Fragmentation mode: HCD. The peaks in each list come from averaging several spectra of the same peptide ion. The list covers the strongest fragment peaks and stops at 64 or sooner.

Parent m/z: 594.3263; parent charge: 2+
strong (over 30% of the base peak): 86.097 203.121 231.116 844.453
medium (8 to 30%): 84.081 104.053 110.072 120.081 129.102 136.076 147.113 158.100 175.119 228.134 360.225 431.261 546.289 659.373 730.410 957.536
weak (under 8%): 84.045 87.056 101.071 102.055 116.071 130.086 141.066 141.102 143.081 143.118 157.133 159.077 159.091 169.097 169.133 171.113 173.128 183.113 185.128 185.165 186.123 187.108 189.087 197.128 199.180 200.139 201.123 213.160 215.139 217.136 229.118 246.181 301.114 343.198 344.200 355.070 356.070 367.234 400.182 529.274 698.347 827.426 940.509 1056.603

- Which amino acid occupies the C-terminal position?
  Lysine (K).

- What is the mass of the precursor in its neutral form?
  Applying (m/z − 1.00728) × 2 yields 1186.638 Da.

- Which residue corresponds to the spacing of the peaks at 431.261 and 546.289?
  Gap: 115.028 | Match: asparagine (N) with deamidation | Residue mass: 115.027

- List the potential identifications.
  MVINALN(deam)ANVK
Probability: 0.99

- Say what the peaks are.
  147.113 (y1); 246.181 (y2); 360.225 (y3); 431.261 (y4); 546.289 (y5); 659.373 (y6); 730.410 (y7); 844.453 (y8); 957.536 (y9); 1056.603 (y10); 231.116 (b2); 344.200 (b3); 129.102 (y1-H2O); 130.086 (y1-NH3); 343.198 (y3-NH3); 827.426 (y8-NH3); 940.509 (y9-NH3); 203.121 (a2); 157.133 (internal-AL-CO); 185.128 (internal-AL); 185.165 (internal-VI-CO); 200.139 (internal-IN-CO); 201.123 (internal-LN(deam)-CO); 213.160 (internal-VI); 228.134 (internal-IN); 229.118 (internal-LN(deam)); 301.114 (internal-N(deam)AN); 400.182 (internal-N(deam)ANV); 84.081 (K-NH3 immonium); 86.097 (L/I immonium); 87.056 (N immonium); 104.053 (M immonium)

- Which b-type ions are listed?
  b2 and b3.

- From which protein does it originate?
  Malate synthase A (aceB, P08997), residues 102 to 112.

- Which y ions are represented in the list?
  y1, y2, y3, y4, y5, y6, y7, y8, y9 and y10.

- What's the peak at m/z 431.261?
  The signal at m/z 431.261 is annotated y4: the last 4 residues (ANVK), charge 1+.